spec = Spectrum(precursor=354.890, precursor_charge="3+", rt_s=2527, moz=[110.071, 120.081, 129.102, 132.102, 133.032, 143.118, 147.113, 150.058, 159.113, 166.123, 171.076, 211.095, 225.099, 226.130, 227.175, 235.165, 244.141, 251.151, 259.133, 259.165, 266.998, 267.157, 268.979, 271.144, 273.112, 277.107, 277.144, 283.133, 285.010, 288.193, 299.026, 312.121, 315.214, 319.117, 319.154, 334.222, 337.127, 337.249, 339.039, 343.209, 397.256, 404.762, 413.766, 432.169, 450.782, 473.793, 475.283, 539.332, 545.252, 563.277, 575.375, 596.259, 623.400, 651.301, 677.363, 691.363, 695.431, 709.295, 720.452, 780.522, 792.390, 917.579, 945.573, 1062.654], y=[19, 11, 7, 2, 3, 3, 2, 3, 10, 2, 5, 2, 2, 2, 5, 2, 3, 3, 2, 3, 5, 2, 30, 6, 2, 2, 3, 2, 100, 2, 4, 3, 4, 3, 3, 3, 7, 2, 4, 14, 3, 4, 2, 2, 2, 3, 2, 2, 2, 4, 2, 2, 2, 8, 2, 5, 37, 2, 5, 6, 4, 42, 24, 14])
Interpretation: RSVPVRLHV
Assignment confidence: 0.99
Mods: none; Molecular formula: C47H83N17O11; Theoretical neutral mass: 1061.6458 Da; Cleavages seen: 7 of 8; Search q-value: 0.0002; Species: Homo sapiens; Order not fixed by the main ion series: R1-S2
Fragment assignments: 110.071 is H immonium, 226.130 is b2-H2O, 244.141 is b2, 315.214 is a3, 343.209 is b3, 404.762 is b7²⁺, 539.332 is b5, 623.400 is y5, 695.431 is b6, 720.452 is y6, 917.579 is a8, 945.573 is b8, 1062.654 is parent

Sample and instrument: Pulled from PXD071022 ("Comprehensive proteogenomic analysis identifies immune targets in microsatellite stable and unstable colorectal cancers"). Sample species: Homo sapiens. Experimental condition: material: primary tumor tissue (colon); clinical group: colorectal adenocarcinoma; extract: HLA class I peptides (W6/32 immunoprecipitation). The peptides were measured without protease digestion. The mass spectrometer used for acquisition was Orbitrap Ascend.